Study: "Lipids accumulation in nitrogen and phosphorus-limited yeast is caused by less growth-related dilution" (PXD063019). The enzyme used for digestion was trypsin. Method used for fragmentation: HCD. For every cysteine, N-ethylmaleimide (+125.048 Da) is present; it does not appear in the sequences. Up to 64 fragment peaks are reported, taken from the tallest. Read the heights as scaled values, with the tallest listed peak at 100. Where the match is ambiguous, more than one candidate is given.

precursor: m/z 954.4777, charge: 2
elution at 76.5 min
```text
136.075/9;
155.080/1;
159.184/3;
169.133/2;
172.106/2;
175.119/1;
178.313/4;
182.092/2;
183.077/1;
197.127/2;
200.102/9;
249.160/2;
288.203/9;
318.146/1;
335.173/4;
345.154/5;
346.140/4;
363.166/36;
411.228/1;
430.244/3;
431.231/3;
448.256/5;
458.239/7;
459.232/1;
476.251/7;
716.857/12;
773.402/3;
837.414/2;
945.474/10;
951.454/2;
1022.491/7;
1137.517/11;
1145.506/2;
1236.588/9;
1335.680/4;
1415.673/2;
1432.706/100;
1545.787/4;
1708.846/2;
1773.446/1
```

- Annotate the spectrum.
  175.119 (y1) | 288.203 (y2) | 837.414 (y7) | 951.454 (y8) | 1022.491 (y9) | 1137.517 (y10) | 1236.588 (y11) | 1432.706 (y13) | 716.857 (y13++) | 1545.787 (y14) | 773.402 (y14++) | 1708.846 (y15) | 200.102 (b2) | 363.166 (b3) | 476.251 (b4) | 1415.673 (y13-NH3) | 182.092 (b2-H2O) | 183.077 (b2-NH3) | 345.154 (b3-H2O) | 346.140 (b3-NH3) | 458.239 (b4-H2O) | 172.106 (a2) | 335.173 (a3) | 448.256 (a4) | 945.474 (parent-H2O++) | 169.133 (PV-CO internal) | 197.127 (PV internal) | 136.075 (Y immonium)

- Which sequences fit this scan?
  QAYIPVVDANGFETDLR, probability 99%

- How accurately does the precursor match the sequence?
  Theoretical m/z = 954.4785, thus error = -0.9 ppm.

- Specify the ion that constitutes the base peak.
  mz=1432.706; ion=y13; description=the last 13 residues (PVVDANGFETDLR), charge 1+

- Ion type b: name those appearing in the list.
  b2, b3 and b4.

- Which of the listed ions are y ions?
  y1, y2, y7, y8, y9, y10, y11, y13, y14 and y15.